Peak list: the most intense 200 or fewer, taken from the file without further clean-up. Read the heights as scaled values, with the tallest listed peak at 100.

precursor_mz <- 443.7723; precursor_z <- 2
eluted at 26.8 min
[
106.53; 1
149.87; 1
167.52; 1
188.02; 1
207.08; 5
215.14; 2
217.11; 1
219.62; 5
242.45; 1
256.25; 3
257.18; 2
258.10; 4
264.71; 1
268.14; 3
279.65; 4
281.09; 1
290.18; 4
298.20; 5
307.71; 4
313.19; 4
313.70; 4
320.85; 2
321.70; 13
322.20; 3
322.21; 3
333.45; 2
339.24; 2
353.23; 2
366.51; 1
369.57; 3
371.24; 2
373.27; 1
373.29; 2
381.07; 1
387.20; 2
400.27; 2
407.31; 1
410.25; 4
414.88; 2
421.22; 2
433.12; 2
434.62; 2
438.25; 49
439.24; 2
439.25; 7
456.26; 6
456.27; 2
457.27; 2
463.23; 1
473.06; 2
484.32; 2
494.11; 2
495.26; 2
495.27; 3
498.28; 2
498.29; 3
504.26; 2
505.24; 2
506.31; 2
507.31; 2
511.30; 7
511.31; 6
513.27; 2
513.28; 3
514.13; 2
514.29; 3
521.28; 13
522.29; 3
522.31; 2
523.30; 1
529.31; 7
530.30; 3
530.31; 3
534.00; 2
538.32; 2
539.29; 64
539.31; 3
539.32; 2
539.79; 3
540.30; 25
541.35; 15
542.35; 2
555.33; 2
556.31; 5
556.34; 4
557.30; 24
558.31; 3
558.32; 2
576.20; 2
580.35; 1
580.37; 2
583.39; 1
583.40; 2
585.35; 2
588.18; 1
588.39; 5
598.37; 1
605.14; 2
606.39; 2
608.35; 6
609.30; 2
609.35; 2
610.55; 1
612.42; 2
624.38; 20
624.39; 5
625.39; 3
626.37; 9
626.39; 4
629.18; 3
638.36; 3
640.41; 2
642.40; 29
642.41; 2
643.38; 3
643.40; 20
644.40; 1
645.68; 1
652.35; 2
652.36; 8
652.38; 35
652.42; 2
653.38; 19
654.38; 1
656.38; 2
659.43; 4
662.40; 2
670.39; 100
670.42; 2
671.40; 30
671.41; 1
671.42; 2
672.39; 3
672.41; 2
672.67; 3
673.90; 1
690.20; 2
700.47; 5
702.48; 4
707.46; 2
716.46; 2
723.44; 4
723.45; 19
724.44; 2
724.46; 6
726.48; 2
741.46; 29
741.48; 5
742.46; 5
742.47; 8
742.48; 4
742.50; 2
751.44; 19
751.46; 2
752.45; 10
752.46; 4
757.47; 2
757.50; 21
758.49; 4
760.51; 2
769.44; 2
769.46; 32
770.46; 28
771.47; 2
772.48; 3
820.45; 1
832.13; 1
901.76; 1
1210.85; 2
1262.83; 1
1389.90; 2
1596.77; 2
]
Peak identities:
ion	m/z
y6	700.47
y7 +G	757.50
b4	456.26
b5 +T	557.30
b6 +L	670.39
b7 +V	769.46
b4-H2O	438.25
b5-H2O	539.29
b6-H2O	652.38
b7-H2O	751.44
a5	529.31
a6	642.40
a7	741.46
int TL	215.14
int LRT-H2O	353.23
int LRT	371.24
b4-H2O 13C	439.25
a5 13C	530.31
b5 13C	558.31
a6 13C	643.40
a6 13C2	644.40
b6-H2O 13C	653.38
b6 13C	671.40
a7 13C	742.46
b7-H2O 13C	752.45
b7 13C	770.46
Sequences that fit: {"EGLRTLVV": "99%"}
Modifications: none | Chemical formula: C39H71N11O12 | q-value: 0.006 | Organism: Mus musculus | Neutral mass: 885.530 Da | Residues the ladder does not order: L3-R4

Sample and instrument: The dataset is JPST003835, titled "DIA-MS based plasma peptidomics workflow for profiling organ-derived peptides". Taxon: Mus musculus. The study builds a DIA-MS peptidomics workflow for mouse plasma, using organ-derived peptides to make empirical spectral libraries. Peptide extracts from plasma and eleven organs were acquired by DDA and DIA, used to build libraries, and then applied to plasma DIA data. Experimental condition: material: plasma; extract: endogenous peptide extract. No protease was used to prepare these peptides. The instrument in this experiment was timsTOF HT.